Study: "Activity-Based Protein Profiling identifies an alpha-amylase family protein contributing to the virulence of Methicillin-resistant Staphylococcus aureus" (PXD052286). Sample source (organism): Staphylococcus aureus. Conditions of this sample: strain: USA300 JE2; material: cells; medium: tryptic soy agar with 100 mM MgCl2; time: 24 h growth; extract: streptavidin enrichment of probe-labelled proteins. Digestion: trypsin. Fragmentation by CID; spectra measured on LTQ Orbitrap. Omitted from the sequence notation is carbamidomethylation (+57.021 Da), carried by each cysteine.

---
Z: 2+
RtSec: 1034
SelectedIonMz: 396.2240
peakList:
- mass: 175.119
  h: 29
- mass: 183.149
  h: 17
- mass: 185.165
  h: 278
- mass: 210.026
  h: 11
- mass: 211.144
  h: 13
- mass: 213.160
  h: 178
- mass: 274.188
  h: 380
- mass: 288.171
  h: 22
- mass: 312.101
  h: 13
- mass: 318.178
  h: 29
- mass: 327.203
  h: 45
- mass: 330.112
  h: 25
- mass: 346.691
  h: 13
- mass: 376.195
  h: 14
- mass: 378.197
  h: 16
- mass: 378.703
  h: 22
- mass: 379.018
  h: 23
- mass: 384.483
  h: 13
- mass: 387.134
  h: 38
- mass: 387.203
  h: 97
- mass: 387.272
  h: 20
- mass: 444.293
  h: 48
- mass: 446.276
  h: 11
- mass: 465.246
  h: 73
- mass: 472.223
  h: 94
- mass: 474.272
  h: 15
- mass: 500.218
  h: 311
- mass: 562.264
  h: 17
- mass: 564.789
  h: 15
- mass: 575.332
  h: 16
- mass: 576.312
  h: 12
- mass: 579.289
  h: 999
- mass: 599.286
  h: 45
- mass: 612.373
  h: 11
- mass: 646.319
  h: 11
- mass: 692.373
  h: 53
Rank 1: VINFGNK
Posterior probability: 98%
Chemical formula: C36H58N10O10
Calculated mass: 790.4337 Da
Precursor mass error: -0.4 ppm
Intensity explained: 57%
Bonds covered: 4 of 6
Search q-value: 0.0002
Protein: Thioredoxin reductase (trxB, P66010)
Protein positions: 94-100
Protein's organism: Staphylococcus aureus
Peak labels: 185.165 (a2), 213.160 (b2), 318.178 (y3), 327.203 (b3), 346.691 (y6++), 446.276 (a4), 465.246 (y4), 474.272 (b4), 562.264 (y5-NH3), 579.289 (y5), 692.373 (y6)